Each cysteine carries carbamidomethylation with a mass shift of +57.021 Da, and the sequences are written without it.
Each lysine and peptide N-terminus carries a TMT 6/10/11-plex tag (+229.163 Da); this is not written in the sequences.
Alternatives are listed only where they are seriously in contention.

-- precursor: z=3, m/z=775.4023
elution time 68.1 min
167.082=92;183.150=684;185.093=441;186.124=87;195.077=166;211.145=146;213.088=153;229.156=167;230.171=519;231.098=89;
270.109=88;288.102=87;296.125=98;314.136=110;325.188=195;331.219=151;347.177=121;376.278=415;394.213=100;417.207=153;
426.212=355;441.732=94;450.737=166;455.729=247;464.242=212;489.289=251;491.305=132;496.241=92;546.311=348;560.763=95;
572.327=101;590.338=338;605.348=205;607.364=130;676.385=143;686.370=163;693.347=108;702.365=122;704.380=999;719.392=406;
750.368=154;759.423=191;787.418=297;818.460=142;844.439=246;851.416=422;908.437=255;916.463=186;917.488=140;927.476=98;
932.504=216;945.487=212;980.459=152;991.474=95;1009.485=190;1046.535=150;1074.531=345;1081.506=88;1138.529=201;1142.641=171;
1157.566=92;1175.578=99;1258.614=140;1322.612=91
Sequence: TTNM[Oxidation]GTETTPINVNNDK (very high)
Modifications: oxidation on M4 | Chemical formula: C90[13C]8H164N24[15N]2O36S | Precursor mass error: +5.1 ppm | Intensity explained: 35% | Backbone bonds with an ion: 14 of 16 | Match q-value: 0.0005 | Protein's organism: Desulfitobacterium hafniense | Order taken from the database: T2-N3, P10-I11
Ions assigned: [(230.171, "tag ion"), (851.416, "b6"), (376.278, "y1"), (719.392, "y4"), (546.311, "b3"), (787.418, "b6-64"), (932.504, "y6"), (605.348, "y3"), (325.188, "int(PIN)"), (916.463, "b7-64"), (1142.641, "y8"), (686.370, "b5-64"), (750.368, "b5"), (980.459, "b7"), (331.219, "b1"), (818.460, "y5"), (491.305, "y2"), (702.365, "y4-17"), (693.347, "b4"), (1081.506, "b8")]

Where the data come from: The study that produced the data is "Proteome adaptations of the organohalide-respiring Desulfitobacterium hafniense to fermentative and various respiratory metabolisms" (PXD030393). The sample was obtained from Desulfitobacterium hafniense DCB-2. The proteins underwent trypsin digestion. Instrument: Orbitrap Fusion Lumos (fragmentation by HCD).